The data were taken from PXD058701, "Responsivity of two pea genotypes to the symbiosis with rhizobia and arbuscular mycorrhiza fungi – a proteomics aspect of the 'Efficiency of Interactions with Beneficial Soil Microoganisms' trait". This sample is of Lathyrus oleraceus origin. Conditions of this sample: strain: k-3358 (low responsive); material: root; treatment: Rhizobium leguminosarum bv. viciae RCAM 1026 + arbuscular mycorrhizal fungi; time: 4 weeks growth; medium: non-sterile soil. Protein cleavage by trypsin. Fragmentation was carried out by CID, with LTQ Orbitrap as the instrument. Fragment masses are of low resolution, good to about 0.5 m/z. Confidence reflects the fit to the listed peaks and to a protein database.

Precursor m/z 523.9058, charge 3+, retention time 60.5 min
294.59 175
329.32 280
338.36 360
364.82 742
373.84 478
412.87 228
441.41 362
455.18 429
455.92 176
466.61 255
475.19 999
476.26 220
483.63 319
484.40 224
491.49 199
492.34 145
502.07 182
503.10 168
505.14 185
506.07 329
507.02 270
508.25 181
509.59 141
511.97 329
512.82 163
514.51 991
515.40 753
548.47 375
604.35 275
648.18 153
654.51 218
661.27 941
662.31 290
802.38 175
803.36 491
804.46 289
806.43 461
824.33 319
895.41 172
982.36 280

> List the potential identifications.
HAEHISAYGEGNER
ID confidence: 0.99
Alternatives: n/a

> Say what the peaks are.
604.35 (y5), 661.27 (y6), 824.33 (y7), 412.87 (y7(2+)), 895.41 (y8), 982.36 (y9), 294.59 (b5(2+)), 338.36 (b6(2+)), 373.84 (b7(2+)), 455.18 (b8(2+)), 483.63 (b9(2+)), 364.82 (b7-H2O(2+)), 475.19 (y4 or b4), 548.47 (y10(2+) or b10(2+)), 662.31 (y6 iso1)

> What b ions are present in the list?
b5, b6, b7, b8 and b9.